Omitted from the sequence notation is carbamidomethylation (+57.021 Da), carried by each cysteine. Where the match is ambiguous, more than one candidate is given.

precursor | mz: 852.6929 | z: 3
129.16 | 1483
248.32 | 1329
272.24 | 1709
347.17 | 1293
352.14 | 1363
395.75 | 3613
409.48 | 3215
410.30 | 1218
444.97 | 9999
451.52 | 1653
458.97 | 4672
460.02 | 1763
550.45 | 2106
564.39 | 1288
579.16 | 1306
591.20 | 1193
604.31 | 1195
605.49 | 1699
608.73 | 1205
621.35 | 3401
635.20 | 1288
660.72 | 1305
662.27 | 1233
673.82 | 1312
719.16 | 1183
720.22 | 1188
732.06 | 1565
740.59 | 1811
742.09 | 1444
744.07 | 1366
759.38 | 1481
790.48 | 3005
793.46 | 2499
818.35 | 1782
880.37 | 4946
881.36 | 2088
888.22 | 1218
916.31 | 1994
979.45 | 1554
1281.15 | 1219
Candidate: NNRHS[+79.9663]AGVVTCADDVSGDGSGGDTK
Confidence: 0.98
Modified residues: phosphorylation on S5
Formula: C95H155N34O45PS
Monoisotopic mass: 2555.0344 Da
Error: +8.8 ppm
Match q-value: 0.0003
Protein match: Proline-specific permease (PUT4, P15380)
Position in protein: 10-34
Taxon: Saccharomyces cerevisiae
Residues the ladder does not order: N1-G7, V9-A12, G17-D18, S20-D23, T24-K25
Peak annotations: 248.32 (y2); 564.39 (y6); 621.35 (y7); 793.46 (y9); 880.37 (y10); 979.45 (y11); 605.49 (y13++); 409.48 (b7++); 916.31 (b8); 458.97 (b8++); 732.06 (b13++); 129.16 (y1-H2O); 604.31 (y7-NH3); 591.20 (b5-H3PO4); 662.27 (b6-H3PO4); 818.35 (b8-H3PO4); 740.59 (b14-H3PO4++); 881.36 (y10 isotope)

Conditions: Species: Saccharomyces cerevisiae. Protease used: trypsin. Acquisition instrument: Orbitrap Fusion Lumos. Fragments were measured at unit resolution, so match them within 0.5 m/z.